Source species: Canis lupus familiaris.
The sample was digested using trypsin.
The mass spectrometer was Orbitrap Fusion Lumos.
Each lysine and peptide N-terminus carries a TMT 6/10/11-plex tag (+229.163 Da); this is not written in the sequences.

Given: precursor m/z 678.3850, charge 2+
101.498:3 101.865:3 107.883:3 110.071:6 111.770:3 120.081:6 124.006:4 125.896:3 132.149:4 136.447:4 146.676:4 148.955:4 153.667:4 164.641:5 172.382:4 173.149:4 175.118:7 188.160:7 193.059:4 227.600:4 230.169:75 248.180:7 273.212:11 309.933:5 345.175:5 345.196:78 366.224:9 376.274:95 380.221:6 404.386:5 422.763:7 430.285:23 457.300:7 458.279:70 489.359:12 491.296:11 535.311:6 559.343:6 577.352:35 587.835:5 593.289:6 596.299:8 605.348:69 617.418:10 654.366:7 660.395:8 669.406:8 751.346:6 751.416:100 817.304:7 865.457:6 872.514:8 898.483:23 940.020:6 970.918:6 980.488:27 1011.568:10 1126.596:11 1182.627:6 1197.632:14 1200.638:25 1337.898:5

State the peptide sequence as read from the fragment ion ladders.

A neutral mass of 1354.755 Da follows from the precursor at m/z 678.3850 with charge 2+.

From the C-terminus, the y series, with water plus one proton (19.018) as its origin:
y1 376.274: +357.256 = K(+229.16)
y2 491.296: +115.022 = D
y3 654.366: +163.070 = Y
y4 751.416: +97.050 = P
y5 898.483: +147.067 = F
y6 1011.568: +113.085 = L/I
MH+ exceeds the last y ion by 344.19, corresponding to D with the terminal +229.16

b-ion series, N-terminus onward, starting at 1.007 (a proton):
b1 345.196: +344.189 = D with the terminal +229.16
b2 458.279: +113.083 = L/I
b3 605.348: +147.069 = F
b5 865.457: +260.109 = maybe L/I + M(+15.99), or P + Y; order not shown
b6 980.488: +115.031 = D
The gap from the last b ion to the whole peptide (MH+, less water) is 357.26, which corresponds to K(+229.16)

The peptide in the match is DLFPYDK, at 1354.754 Da by calculation. The ladders do not distinguish L from I.

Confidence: 0.99
Annotated peaks: [(120.081, "immonium F"), (230.169, "tag ion"), (345.196, "b1"), (376.274, "y1"), (430.285, "a2"), (458.279, "b2"), (491.296, "y2"), (577.352, "a3"), (605.348, "b3"), (654.366, "y3"), (751.416, "y4"), (865.457, "b5"), (898.483, "y5"), (980.488, "b6"), (1011.568, "y6")]